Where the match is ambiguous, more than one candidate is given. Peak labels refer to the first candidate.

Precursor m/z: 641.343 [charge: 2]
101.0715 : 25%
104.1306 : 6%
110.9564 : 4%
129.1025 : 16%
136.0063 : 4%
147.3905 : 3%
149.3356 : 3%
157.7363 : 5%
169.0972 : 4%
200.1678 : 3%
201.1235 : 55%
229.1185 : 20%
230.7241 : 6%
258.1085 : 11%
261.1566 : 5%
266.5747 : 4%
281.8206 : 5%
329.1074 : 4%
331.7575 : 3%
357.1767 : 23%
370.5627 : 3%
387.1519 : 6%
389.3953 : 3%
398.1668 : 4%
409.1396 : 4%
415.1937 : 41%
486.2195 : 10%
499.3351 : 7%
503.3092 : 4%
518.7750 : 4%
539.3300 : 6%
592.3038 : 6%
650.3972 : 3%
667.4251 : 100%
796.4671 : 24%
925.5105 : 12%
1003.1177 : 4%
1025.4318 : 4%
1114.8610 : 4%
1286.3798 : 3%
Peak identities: 667.4251 y6, 201.1235 a2, 101.0715 Imm-Q, 796.4671 y7, 357.1767 b3, 229.1185 b2, 129.1025 y1-H2O, 925.5105 y8, 258.1085 internal-QE, 486.2195 b4, 499.3351 y4, 387.1519 internal-QEE, 518.7750 y9-NH3++, 169.0972 internal-PA, 650.3972 y6-NH3
Best hit: DLQEEPAPVRK
Confidence: 99%
Modified residues: none
Elemental formula: C55H92N16O19
Calculated monoisotopic mass: 1280.6725 Da

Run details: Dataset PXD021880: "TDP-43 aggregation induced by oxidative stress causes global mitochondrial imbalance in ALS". In terms of species, the sample is from Mus musculus. Enzymatic digestion was performed using trypsin. Acquired on Q Exactive HF. Where isotope peaks gave a fragment's charge, it was converted to its singly charged m/z.